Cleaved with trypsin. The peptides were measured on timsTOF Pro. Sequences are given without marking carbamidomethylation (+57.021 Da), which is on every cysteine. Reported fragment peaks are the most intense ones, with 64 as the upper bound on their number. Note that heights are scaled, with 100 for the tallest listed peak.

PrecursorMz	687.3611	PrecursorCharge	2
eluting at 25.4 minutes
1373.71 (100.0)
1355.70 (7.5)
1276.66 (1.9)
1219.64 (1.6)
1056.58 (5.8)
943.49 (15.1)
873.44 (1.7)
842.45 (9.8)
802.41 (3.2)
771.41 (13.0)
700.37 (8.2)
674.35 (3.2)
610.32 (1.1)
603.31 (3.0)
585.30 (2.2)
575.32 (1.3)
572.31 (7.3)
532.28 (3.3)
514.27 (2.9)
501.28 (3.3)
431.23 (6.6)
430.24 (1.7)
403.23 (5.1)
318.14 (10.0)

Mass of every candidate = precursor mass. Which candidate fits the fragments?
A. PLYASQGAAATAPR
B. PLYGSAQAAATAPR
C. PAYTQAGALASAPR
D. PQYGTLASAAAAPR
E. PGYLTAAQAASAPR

Answer E: PGYLTAAQAASAPR. Matched b and y ions by option: 3 for A, 3 for B, 5 for C, 1 for D and 18 for E.

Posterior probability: 0.99
Assignments: parent 1373.71 | y10 943.49 | y8 771.41 | b3 318.14 | y9 842.45 | y7 700.37 | y6 572.31 | b4 431.23 | y11 1056.58 | a4 403.23 | b5 532.28 | y5 501.28 | b8 802.41 | b7 674.35 | b6 603.31 | b5-H2O 514.27 | b6-H2O 585.30 | y13 1276.66 | y4 430.24 | b9 873.44 | y12 1219.64 | a6 575.32 | y12++ 610.32